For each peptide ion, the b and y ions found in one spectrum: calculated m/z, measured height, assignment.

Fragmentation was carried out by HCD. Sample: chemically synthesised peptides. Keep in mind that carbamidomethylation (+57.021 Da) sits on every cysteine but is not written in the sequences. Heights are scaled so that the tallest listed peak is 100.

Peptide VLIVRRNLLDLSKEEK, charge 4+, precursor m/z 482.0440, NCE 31
147.113 8 y1
213.160 4 b2
267.150 2 y4^2
276.155 8 y2
310.666 6 y5^2
322.219 1 b8^3
326.244 1 b3
367.208 26 y6^2
369.261 1 b6^2
398.256 2 b10^3
405.198 7 y3
424.722 1 y7^2
426.282 1 b7^2
464.961 1 b12^3
507.659 1 b13^3
533.293 9 y4
533.977 1 y13^3
539.366 2 b9^2
550.674 8 b14^3
571.672 13 y14^3
593.688 7 b15^3
596.880 100 b10^2
609.367 21 y15^3
620.325 13 y5
653.422 11 b11^2
696.938 11 b12^2
733.409 1 y6
760.985 3 b13^2
825.507 1 b14^2
848.436 1 y7

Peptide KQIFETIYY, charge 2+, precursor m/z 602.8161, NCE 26
182.081 39 y1
257.161 1 b2
345.145 67 y2
370.245 5 b3
374.205 2 b6^2
430.747 2 b7^2
458.229 1 y3
512.279 1 b8^2
517.313 2 b4
559.276 1 y4
646.356 7 b5
688.319 1 y5
747.404 22 b6
835.387 1 y6
860.488 100 b7
1023.551 38 b8

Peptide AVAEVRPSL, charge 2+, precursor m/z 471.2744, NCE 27
132.102 2 y1
171.113 30 b2
242.150 5 b3
316.187 3 y3
371.193 2 b4
386.222 4 y7^2
435.756 1 y8^2
472.288 6 y4
571.356 20 y5
626.362 3 b6
700.399 19 y6
771.436 100 y7
810.447 1 b8
870.504 1 y8